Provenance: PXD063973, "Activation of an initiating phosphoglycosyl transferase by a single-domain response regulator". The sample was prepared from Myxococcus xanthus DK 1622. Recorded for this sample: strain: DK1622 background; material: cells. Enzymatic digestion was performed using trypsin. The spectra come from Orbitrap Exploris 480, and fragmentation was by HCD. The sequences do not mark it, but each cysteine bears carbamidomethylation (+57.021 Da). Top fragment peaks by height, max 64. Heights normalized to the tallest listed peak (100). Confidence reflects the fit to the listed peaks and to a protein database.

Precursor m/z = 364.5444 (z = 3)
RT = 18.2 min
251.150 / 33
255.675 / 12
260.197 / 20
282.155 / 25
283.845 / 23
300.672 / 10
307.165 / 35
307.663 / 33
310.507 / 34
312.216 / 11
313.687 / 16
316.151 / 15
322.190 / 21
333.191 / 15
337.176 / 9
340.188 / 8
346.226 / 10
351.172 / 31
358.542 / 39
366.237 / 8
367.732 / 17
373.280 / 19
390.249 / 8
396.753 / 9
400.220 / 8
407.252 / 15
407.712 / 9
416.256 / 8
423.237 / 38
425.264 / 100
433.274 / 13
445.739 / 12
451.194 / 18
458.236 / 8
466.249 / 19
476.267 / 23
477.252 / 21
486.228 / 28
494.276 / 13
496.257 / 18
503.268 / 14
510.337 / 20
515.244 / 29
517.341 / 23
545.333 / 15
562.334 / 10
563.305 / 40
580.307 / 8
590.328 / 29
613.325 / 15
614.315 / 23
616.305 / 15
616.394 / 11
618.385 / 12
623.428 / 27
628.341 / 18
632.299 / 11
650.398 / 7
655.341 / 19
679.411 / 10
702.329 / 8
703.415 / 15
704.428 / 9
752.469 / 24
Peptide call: QNPELHLIK - confident, 99%
Formula: C49H82N14O14; Order not shown by the fragments: Q1-N2, I8-K9
Fragment assignments:
m/z 255.675: y4++
m/z 260.197: y2
m/z 283.845: y7+++
m/z 312.216: y5++
m/z 340.188: internal PEL
m/z 351.172: b6-H2O++
m/z 358.542: precursor-H2O+++
m/z 367.732: y6-H2O++
m/z 373.280: y3
m/z 407.712: b7-H2O++
m/z 416.256: y7-H2O++
m/z 425.264: y7++
m/z 451.194: b4-H2O
m/z 510.337: y4
m/z 590.328: internal PELHL
m/z 623.428: y5
m/z 702.329: b6-NH3
m/z 703.415: internal PELHLI
m/z 752.469: y6